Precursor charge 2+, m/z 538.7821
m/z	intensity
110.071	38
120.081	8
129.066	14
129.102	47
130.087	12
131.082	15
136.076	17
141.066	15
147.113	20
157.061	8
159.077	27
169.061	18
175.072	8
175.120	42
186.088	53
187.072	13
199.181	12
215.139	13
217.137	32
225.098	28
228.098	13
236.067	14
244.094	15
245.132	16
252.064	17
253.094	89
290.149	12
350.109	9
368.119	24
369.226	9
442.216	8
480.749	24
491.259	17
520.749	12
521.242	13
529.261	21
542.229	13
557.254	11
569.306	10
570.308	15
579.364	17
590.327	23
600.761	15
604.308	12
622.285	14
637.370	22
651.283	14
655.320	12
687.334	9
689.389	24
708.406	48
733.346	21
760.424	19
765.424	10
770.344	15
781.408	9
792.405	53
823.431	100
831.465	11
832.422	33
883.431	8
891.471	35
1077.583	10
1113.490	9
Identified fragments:
169.061: b2-NH3+
175.120: y1+
186.088: b2+
491.259: y5+
590.327: y6+
689.389: y7+
792.405: y8+
891.471: y9+
First choice: GQVCVVTGASR
Certainty: 99%
Chemical formula: C43H77N15O15S | Precursor mass error: +4.8 ppm | Share of listed intensity explained: 20% | Backbone bonds with an ion: 6 of 10 | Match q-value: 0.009 | Protein match: Dehydrogenase/reductase SDR family member 1 (Dhrs1, Q99L04) | Species: Mus musculus | Measured neutral mass: 1075.550 Da

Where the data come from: Sample species: Mus musculus. The study asks how loss of TNFα in muscle affects myoblast differentiation and which proteins in the TNFα pathway change. Primary myoblasts from floxed control and TNFα conditional knockout mice were differentiated for 2 days, and their nuclear and cytoplasmic proteins were profiled separately. Sample conditions: material: primary myoblasts; genotype: floxed control (Tnf flox); time: 2 days differentiation; extract: cytoplasmic protein fraction. The protein sample was treated with trypsin for digestion. These are HCD spectra acquired on Orbitrap Exploris 480.